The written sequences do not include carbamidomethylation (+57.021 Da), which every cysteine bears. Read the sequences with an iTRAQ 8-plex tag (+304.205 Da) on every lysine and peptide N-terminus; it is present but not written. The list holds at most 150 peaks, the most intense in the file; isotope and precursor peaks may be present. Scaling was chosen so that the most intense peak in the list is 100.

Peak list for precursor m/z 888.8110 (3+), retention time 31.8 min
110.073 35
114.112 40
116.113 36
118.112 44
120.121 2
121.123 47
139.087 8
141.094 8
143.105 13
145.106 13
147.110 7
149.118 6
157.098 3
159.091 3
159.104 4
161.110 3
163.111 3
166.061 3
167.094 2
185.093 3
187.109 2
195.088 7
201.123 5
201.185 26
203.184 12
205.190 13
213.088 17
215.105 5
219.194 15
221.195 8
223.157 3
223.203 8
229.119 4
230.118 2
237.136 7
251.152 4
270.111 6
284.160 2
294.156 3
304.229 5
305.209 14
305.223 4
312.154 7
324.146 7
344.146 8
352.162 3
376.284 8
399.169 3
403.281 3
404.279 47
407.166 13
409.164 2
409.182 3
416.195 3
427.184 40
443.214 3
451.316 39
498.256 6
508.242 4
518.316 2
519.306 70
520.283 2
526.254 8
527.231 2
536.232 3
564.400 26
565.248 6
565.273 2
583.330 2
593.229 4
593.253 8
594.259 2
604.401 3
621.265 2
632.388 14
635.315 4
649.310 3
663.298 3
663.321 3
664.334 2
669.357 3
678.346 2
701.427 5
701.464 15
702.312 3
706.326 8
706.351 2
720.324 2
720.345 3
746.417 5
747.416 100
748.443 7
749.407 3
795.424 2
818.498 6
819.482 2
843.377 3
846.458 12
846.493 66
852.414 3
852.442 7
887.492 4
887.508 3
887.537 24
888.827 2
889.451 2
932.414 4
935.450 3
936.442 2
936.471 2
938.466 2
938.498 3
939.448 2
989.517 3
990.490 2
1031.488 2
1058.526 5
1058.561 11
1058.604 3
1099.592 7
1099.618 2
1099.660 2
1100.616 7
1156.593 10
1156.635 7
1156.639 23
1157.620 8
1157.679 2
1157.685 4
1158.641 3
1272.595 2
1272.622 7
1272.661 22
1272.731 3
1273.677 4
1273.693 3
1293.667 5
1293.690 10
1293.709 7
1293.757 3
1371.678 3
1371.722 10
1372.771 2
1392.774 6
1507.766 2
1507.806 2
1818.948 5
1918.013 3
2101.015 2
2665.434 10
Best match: VDIDVPDVDVHGPDWHLK (prob. 99%)
PTMs: only the fixed ones | Formula: C107[13C]14H186N30[15N]2O35 | Monoisotopic mass: 2663.4169 Da | Cleavages seen: 14 of 17 | Taxon: Felis catus | Measured neutral mass: 2663.411 Da
Assigned peaks:
H immonium 110.073
tag reporter 114.112
tag reporter 116.113
tag reporter 118.112
tag reporter 120.121
tag reporter 121.123
W immonium 159.091
int(HG-CO) 167.094
int(PD-CO) 185.093
int(HG) 195.088
int(DI-CO) 201.123
int(PD) 213.088
int(DI) 229.119
int(VH) 237.136
int(VHG) 294.156
int(DVP) 312.154
int(WH) 324.146
int(DID) 344.146
int(DVH) 352.162
a1 376.284
b1 404.279
int(HGPD) 407.166
int(DVHG) 409.182
int(DVPD) 427.184
int(DIDV) 443.214
y1 451.316
b2 519.306
y2 564.400
a3 604.401
b3 632.388
int(PDWHL) 649.310
y15+++ 678.346
y3 701.464
b4 747.416
y11-NH3++ 795.424
b5 846.493
y12-H2O++ 852.442
b7 1058.561
y6 1099.618
y7 1156.639
b8 1157.620
b9 1272.661
y8 1293.709
b10 1371.722
y9 1392.774
y10 1507.806
y13 1818.948
y14 1918.013
b16 2101.015

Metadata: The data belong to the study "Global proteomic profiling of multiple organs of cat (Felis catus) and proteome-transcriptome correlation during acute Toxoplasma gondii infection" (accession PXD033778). The sample material stems from Felis catus. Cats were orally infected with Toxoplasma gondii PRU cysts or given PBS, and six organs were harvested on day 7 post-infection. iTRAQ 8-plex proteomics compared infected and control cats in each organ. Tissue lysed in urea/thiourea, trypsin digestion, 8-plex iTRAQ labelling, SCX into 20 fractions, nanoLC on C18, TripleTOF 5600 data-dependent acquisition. Conditions of this sample: time: 7 days post-infection. Enzyme: trypsin. Mass spectrometer used: TripleTOF 5600.